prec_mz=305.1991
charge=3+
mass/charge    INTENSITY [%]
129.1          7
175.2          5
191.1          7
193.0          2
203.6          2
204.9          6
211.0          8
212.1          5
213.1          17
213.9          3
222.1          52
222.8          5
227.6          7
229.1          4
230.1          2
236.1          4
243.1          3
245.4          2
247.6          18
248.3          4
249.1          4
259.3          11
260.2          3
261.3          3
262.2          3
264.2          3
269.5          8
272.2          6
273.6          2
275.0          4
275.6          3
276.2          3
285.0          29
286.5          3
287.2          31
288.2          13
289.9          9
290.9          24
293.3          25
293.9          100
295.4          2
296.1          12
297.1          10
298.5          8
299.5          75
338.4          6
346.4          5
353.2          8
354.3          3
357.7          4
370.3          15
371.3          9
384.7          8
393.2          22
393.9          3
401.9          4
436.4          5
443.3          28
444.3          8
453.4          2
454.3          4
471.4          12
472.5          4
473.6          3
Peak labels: 443.3 is y4 | 222.1 is y4^2 | 393.2 is y8^2 | 370.3 is b4 | 471.4 is b5 +T | 285.0 is b6^2 +P | 299.5 is parent-H2O^3 | 444.3 is y4 M+1 | 472.5 is b5 M+1
Shortlist: {"KAVATPAKK": 0.99}
PTMs: none; Monoisotopic mass: 912.5757 Da; Error: -0.2 ppm; Explained intensity: 35%; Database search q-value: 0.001; Protein: Nucleolin (Ncl, P09405); Taxon: Mus musculus; Measured neutral mass: 912.575 Da

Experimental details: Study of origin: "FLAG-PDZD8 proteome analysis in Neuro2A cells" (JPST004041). Organism of origin: Mus musculus. Conditions of this sample: strain: Neuro2A; material: cells; extract: anti-FLAG immunoprecipitate, SDS-PAGE. Protein digestion was performed with trypsin. Recorded on LTQ Orbitrap. Fragments were measured at unit resolution, so match them within 0.5 m/z.